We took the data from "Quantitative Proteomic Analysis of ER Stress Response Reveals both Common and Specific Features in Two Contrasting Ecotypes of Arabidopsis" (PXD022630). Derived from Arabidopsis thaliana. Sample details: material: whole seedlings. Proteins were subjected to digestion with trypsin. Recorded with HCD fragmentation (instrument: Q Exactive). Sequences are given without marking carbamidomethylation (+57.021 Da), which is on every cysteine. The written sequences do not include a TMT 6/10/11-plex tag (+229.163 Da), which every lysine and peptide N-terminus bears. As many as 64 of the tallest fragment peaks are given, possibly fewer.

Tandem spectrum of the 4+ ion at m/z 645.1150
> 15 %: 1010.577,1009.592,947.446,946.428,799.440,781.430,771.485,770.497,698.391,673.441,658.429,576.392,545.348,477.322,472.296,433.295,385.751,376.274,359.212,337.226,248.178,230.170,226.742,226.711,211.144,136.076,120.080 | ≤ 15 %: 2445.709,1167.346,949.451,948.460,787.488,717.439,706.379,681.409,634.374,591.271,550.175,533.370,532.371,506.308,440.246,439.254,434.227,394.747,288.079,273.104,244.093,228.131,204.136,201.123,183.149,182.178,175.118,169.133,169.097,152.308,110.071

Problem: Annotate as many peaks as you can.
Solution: y1 +K at 376.274, y2 +T at 477.322, y3 +V at 576.392, y4 +P at 673.441, y4++ at 337.226, y5 +P at 770.497, y5++ at 385.751, b1 +E at 359.212, b2 +L at 472.296, b4 +PE at 698.391, b5 +T at 799.440, b5-H2O at 781.430, int(LP-CO) at 183.149, int(VT) at 201.123, int(LP) at 211.144, int(GAV) at 228.131, int(DGA) at 244.093, int(DDG) at 288.079, int(PLLD) at 439.254, cleaved tag at 230.170

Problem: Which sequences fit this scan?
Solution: ELPETPLLDDGAVDIPPVTK
Reliability: 0.99

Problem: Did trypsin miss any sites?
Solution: Zero.

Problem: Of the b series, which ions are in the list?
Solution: b1, b2, b4 and b5.

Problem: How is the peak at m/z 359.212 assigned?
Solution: The peak at m/z 359.212 is the ion b1, which here means the first residue (E), charge 1+.

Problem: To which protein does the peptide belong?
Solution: ATP-dependent 6-phosphofructokinase 7 (PFK7, Q9C5J7), residues 462 to 481.